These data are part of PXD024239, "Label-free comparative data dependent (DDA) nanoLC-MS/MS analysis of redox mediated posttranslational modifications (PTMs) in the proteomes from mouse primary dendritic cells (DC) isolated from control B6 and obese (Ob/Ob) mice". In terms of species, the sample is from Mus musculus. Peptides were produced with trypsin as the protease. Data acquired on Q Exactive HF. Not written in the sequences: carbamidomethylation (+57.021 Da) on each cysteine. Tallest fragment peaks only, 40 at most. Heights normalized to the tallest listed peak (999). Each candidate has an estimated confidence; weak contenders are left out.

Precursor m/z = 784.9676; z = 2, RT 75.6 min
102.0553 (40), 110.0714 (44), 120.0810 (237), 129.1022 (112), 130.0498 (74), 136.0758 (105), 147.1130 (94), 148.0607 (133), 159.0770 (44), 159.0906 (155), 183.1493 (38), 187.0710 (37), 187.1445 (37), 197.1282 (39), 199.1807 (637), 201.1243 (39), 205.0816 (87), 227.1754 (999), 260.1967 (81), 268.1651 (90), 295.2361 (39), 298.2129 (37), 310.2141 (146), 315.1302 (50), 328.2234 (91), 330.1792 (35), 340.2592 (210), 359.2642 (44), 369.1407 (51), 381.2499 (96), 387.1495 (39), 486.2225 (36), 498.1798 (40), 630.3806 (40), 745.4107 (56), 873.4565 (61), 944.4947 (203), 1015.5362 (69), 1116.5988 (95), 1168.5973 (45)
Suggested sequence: ILLLTAAQDAAEVLK - 99%
PTMs: none; Molecular formula: C71H125N17O22; Calculated mass: 1567.9185 Da; Error: +1.4 ppm; Backbone bonds with an ion: 11 of 14; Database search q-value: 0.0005; Taxon: Mus musculus; Termini: one end was not made by the enzyme; Order taken from the database: A10-E12
Peak assignments: y1 (147.1130) | y2 (260.1967) | y3 (359.2642) | y6 (630.3806) | y7 (745.4107) | y8 (873.4565) | y9 (944.4947) | y10 (1015.5362) | y11 (1116.5988) | b2 (227.1754) | b3 (340.2592) | y1-H2O (129.1022) | a2 (199.1807) | int. DA-CO (159.0770) | int. DA (187.0710) | int. LLT-H2O (310.2141) | int. AQD (315.1302) | int. LLT (328.2234) | int. DAAE (387.1495) | imm(E) (102.0553)